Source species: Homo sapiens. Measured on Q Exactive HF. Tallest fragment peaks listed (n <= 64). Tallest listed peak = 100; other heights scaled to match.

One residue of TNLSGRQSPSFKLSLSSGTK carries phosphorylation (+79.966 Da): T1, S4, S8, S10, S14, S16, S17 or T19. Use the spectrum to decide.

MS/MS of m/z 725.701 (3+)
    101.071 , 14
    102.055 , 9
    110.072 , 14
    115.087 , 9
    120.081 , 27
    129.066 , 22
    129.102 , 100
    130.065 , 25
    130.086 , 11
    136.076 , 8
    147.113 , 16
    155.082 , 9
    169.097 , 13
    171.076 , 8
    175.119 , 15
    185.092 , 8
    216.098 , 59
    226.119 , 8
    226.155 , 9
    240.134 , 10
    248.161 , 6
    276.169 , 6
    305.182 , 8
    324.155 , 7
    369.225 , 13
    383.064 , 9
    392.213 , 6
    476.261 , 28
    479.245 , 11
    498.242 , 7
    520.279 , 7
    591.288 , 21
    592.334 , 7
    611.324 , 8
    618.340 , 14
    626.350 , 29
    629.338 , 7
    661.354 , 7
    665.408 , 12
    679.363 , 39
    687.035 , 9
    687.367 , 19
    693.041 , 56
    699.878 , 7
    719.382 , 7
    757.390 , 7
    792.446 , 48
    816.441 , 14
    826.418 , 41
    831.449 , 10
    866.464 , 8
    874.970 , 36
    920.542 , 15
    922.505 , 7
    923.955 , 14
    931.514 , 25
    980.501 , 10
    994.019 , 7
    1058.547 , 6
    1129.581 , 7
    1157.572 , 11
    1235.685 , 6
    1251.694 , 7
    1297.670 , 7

The modification is on S8: TNLSGRQS[Phospho]PSFKLSLSSGTK. Putting the modification on S8 matches y12^2 at 626.350 and y12 at 1251.694; putting it on S10 does not. Localization to S8 is in line with b6 at 629.338 and b7 at 757.390; localization to S4 is not. There is a fit between y12^2 at 626.350, y7 at 679.363 and y8 at 792.446 and S8, and none between y12^2 at 626.350, y7 at 679.363 and y8 at 792.446 and S14.

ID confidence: confident, 99%
Annotated peaks: immonium Q = 101.071; immonium F = 120.081; y1-18 = 129.102; y1-17 = 130.086; y1 = 147.113; internal-PS = 185.092; b2 = 216.098; y2 = 248.161; internal-FK = 276.169; y3 = 305.182; y4 = 392.213; y5 = 479.245; y6 = 592.334; b6-18 = 611.324; y12^2 = 626.350; b6 = 629.338; y7-18 = 661.354; y7 = 679.363; precursor-98^3 = 693.041; b13-98^2 = 699.878; b7 = 757.390; y8 = 792.446; b8-98 = 826.418; y16-98^2 = 831.449; y17-98^2 = 874.970; y9 = 920.542; y17^2 = 923.955; y18-98^2 = 931.514; y18^2 = 980.501; b11-98 = 1157.572; y12 = 1251.694